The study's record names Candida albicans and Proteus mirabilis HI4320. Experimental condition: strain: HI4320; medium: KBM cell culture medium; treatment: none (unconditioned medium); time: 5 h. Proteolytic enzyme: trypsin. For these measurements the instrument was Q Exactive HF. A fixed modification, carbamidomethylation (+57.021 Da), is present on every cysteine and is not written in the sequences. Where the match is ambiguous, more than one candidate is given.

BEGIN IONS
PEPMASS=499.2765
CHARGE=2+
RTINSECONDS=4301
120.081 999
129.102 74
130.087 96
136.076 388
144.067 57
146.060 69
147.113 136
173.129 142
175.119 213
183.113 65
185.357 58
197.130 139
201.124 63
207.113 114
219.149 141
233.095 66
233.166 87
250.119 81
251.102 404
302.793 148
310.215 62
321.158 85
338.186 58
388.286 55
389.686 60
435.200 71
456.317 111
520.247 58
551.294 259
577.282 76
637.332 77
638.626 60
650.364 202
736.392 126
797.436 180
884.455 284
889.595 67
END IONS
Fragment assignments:
- F immonium, 120.08
- Y immonium, 136.08
- a2, 173.13
- y1, 175.12
- b2-18, 183.11
- b2, 201.12
- y2-17, 321.16
- y2, 338.19
- y3-17, 435.20
- y4, 551.29
- y5, 650.36
- y6, 797.44
- y7, 884.46
Top hit: ISFVVNYR - 0.99
Molecular formula: C47H72N12O12 | Calculated monoisotopic mass: 996.5393 Da | Precursor mass error: -0.8 ppm | Matched intensity: 55% | Bonds covered: 6 of 7 | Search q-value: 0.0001 | From protein: Conjugal transfer protein (pilX9, B1VJ54) | Protein positions: 149-156 | Species: Proteus mirabilis | Neutral mass: 996.538 Da